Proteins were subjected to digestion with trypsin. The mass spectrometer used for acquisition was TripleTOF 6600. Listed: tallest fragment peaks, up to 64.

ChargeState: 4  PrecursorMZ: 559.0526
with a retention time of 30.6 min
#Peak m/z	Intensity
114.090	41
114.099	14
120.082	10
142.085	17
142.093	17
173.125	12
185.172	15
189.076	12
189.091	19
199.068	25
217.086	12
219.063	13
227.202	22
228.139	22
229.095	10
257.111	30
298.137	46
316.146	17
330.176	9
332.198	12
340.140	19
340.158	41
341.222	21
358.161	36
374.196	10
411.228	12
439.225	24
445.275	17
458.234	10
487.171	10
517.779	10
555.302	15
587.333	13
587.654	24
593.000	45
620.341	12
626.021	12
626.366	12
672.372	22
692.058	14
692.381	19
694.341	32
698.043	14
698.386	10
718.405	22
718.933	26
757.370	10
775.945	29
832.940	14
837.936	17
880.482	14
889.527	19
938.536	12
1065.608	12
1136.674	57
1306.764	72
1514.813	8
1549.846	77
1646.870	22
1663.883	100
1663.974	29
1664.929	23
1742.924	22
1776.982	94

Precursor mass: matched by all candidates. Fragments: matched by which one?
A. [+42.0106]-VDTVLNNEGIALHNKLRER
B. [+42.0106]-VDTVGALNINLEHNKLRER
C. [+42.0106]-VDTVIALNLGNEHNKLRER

A. Matches among the b and y ions: 15 for A, 9 for B and 10 for C.

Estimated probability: 99%
Peak labels:
a1: 114.090
b1: 142.085
b2: 257.111
internal DTV-H2O: 298.137
internal DTV: 316.146
b3: 358.161
b4-H2O: 439.225
y14³⁺: 555.302
y15³⁺: 593.000
y16³⁺: 626.021
y18³⁺: 698.043
y12²⁺: 718.405
y15-NH3²⁺: 880.482
y16²⁺: 938.536
y8: 1065.608
y9: 1136.674
y11: 1306.764
y13: 1549.846
y14-NH3: 1646.870
y14: 1663.883
y15: 1776.982